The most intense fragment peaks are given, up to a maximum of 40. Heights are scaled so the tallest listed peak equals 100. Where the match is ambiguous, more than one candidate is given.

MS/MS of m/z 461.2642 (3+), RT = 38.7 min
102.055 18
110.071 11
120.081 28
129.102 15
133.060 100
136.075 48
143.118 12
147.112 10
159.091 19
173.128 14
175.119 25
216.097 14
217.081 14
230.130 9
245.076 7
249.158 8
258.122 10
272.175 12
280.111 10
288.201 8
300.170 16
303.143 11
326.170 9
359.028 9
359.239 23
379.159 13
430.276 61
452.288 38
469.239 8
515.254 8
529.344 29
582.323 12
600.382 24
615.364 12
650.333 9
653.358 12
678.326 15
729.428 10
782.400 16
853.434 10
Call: KQPDLAEAVAAIR (99%)
PTMs: none | Molecular formula: C60H104N18O19 | Monoisotopic mass: 1380.7725 Da | Precursor mass error: -1.3 ppm | Share of listed intensity explained: 40% | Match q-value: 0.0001 | Order not shown by the fragments: K1-D4
Assigned peaks: 175.119 y1; 288.201 y2; 359.239 y3; 430.276 y4; 529.344 y5; 600.382 y6; 729.428 y7; 469.239 b4; 582.323 b5; 653.358 b6; 782.400 b7; 853.434 b8; 120.081 b2-H2O++; 326.170 internal-PDL; 102.055 imm(E)

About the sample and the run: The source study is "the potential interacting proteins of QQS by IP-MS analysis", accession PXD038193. Organism: Arabidopsis thaliana. Sample details: material: anthers; time: flower stage 12-15; genotype: wild type; extract: anti-FLAG immunoprecipitation. The digest was prepared with trypsin. Acquired on LTQ with HCD.